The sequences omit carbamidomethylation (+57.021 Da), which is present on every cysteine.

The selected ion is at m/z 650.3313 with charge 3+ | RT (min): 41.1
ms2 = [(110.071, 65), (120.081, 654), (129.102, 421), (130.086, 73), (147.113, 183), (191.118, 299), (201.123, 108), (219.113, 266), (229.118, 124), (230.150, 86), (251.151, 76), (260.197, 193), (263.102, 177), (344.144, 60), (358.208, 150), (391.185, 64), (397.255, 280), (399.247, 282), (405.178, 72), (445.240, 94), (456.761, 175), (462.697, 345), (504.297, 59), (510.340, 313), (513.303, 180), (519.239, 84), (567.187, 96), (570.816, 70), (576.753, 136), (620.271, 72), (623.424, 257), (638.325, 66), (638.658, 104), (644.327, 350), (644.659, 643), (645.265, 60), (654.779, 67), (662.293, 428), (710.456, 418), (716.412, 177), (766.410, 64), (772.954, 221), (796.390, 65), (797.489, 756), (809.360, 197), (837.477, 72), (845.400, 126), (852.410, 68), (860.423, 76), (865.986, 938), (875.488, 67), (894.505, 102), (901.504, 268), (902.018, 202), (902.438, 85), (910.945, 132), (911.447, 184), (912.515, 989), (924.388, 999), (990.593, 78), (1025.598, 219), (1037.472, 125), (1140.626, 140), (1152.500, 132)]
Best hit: KTQSGCFDLDSSLLHLK, probability 0.99
Calculated mass: 1947.9724 Da; Precursor mass error: -0.2 ppm; Backbone bonds with an ion: 15 of 16; Measured neutral mass: 1947.972 Da
Labelled peaks:
ion	m/z
immonium H	110.071
immonium F	120.081
y1-H2O	129.102
y1-NH3	130.086
y1	147.113
int(SL)	201.123
int(DL)	229.118
b2	230.150
int(LH)	251.151
y2	260.197
int(FD)	263.102
int(DLD)	344.144
b3	358.208
y3	397.255
y7²⁺	399.247
b4	445.240
y8²⁺	456.761
b8²⁺	462.697
y9-H2O²⁺	504.297
y4	510.340
y9²⁺	513.303
b9²⁺	519.239
y10²⁺	570.816
b10²⁺	576.753
b11²⁺	620.271
y5	623.424
parent-H2O³⁺	644.327
parent-NH3³⁺	644.659
b6-NH3	645.265
b12-H2O²⁺	654.779
b6	662.293
y6	710.456
y14²⁺	796.390
y7	797.489
b7	809.360
b15²⁺	845.400
y15²⁺	860.423
y8-H2O	894.505
y16-NH3²⁺	902.438
y16²⁺	910.945
y16²⁺+i	911.447
y8	912.515
b8	924.388
y9	1025.598
b9	1037.472
y10	1140.626
b10	1152.500

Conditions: Recorded for this sample: run type: standard. The fragments were produced by HCD. Material: synthetic peptides.